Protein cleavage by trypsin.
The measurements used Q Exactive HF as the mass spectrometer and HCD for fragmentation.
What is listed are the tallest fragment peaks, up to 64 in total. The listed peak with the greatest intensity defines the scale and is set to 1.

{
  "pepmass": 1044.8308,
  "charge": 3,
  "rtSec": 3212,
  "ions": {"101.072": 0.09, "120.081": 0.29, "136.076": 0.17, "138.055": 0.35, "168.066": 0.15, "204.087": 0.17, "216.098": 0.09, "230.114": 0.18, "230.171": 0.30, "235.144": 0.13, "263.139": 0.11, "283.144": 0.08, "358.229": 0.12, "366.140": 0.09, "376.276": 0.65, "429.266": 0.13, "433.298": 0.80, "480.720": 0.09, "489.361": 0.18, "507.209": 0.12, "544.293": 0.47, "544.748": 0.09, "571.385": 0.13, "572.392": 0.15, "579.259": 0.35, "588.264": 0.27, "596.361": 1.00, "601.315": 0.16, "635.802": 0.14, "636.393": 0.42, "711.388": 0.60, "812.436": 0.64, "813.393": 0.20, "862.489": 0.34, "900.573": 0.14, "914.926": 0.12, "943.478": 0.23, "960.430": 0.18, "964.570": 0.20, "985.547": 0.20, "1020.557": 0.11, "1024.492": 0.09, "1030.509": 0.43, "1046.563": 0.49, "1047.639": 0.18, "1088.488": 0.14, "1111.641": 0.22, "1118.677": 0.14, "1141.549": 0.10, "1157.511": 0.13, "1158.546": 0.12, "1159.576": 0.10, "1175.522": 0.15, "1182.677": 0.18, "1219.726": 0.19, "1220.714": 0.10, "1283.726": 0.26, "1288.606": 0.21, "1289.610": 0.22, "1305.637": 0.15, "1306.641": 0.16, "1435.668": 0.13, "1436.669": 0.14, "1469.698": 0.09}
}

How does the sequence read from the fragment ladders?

The precursor, m/z 1044.8308 with charge state 3+, has neutral mass 3131.471 Da.

The y ions, taken from the C-terminus, build up from water plus a proton (19.018):
y1 376.276: +357.258 = K(+229.16)
y2 433.298: +57.022 = G
y3 596.361: +163.063 = Y
y4 711.388: +115.027 = D
y5 812.436: +101.048 = T
y6 943.478: +131.042 = M
y7 1030.509: +87.031 = S
y9 1305.637: +275.128 = a gap that may be F + Q (this step gives no order)
What is left from the last y ion to MH+: 1826.84 = an unread stretch

b ladder, starting at 1.007 for a proton, read from the N-terminus:
b1 358.229: +357.222 = Q with the terminal +229.16
b2 429.266: +71.037 = A
b3 544.293: +115.027 = D
b4 601.315: +57.022 = G
b6 813.393: +212.078 = a gap that may be D + P (this step gives no order)
b7 960.430: +147.037 = M(+15.99)
b8 1088.488: +128.058 = Q
b9 1175.522: +87.034 = S
b10 1288.606: +113.084 = L/I
b11 1435.668: +147.062 = F

From b 1435.668, y 1305.637 and the neutral mass: 392.18 = an unread stretch

Partial sequence: (tmt)-QADG[212.078 Da]M(ox)QSLF[392.18 Da][275.128 Da]SMTDYGK(tmt). L is written for L/I.

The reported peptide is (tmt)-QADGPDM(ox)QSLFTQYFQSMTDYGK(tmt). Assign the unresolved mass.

212.078: PD, 212.080 by calculation
392.18: TQY, 392.170 by calculation
275.128: FQ, 275.127 by calculation
The whole peptide comes to 3131.462 Da, against 3131.471 measured.

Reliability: confident, 99%
Annotation:
* 101.072 = immonium Q
* 120.081 = immonium F
* 136.076 = immonium Y
* 216.098 = internal QS
* 230.114 = internal TQ
* 230.171 = tag ion
* 358.229 = b1
* 376.276 = y1
* 429.266 = b2
* 433.298 = y2
* 544.293 = b3
* 596.361 = y3
* 601.315 = b4
* 711.388 = y4
* 812.436 = y5
* 813.393 = b6
* 943.478 = y6
* 960.430 = b7
* 1024.492 = b8-CH4SO
* 1030.509 = y7
* 1088.488 = b8
* 1141.549 = y8-NH3
* 1157.511 = b9-H2O
* 1175.522 = b9
* 1288.606 = b10
* 1289.610 = b10 13C
* 1305.637 = y9
* 1306.641 = y9 13C
* 1435.668 = b11
* 1436.669 = b11 13C